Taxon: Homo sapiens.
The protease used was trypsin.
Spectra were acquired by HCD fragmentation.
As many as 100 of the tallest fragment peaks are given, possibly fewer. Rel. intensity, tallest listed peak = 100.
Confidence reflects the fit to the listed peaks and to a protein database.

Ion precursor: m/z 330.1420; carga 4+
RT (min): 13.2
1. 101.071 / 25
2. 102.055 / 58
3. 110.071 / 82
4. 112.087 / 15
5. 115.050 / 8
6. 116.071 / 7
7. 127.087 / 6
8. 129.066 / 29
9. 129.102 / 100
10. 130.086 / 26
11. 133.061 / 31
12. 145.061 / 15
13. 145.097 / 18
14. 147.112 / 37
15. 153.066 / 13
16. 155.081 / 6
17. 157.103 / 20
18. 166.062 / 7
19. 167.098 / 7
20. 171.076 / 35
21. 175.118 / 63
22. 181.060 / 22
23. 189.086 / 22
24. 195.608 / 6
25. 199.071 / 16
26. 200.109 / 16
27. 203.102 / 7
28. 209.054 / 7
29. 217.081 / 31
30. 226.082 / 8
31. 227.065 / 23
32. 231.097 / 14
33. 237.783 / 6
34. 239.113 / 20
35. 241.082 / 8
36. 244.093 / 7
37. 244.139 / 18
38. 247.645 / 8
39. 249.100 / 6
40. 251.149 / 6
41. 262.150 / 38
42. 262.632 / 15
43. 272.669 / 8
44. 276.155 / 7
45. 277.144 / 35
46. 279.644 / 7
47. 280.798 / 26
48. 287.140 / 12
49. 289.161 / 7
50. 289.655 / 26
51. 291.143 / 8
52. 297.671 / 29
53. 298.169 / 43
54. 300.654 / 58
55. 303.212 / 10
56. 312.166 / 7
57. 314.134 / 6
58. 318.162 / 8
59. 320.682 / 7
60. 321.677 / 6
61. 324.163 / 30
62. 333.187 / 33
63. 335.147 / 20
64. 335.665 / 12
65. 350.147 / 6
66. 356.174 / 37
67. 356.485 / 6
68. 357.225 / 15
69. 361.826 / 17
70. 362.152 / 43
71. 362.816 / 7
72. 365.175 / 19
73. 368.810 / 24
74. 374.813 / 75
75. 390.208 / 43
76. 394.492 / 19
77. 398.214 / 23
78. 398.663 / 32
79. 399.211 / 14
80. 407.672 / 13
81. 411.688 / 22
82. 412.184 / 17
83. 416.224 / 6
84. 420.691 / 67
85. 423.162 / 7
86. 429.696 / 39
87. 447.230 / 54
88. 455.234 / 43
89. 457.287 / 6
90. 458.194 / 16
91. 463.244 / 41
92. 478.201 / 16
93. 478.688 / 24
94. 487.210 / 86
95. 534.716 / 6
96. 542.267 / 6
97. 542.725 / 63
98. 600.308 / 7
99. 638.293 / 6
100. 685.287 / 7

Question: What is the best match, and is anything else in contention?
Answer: TDQDEEHC(cam)RK
Estimated probability: 0.99

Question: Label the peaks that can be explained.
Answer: [(147.112, "y1"), (303.212, "y2"), (463.244, "y3"), (600.308, "y4"), (300.654, "y4++"), (365.175, "y5++"), (429.696, "y6++"), (487.210, "y7++"), (217.081, "b2"), (129.102, "y1-H2O"), (130.086, "y1-NH3"), (356.174, "y5-H2O++"), (420.691, "y6-H2O++"), (478.201, "y7-H2O++"), (542.725, "y8-NH3++"), (199.071, "b2-H2O"), (189.086, "a2"), (101.071, "immonium Q"), (102.055, "immonium E"), (110.071, "immonium H"), (112.087, "immonium R-NH3")]

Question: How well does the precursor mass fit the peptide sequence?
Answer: Calculation gives m/z 330.1427, hence an error of -2.0 ppm.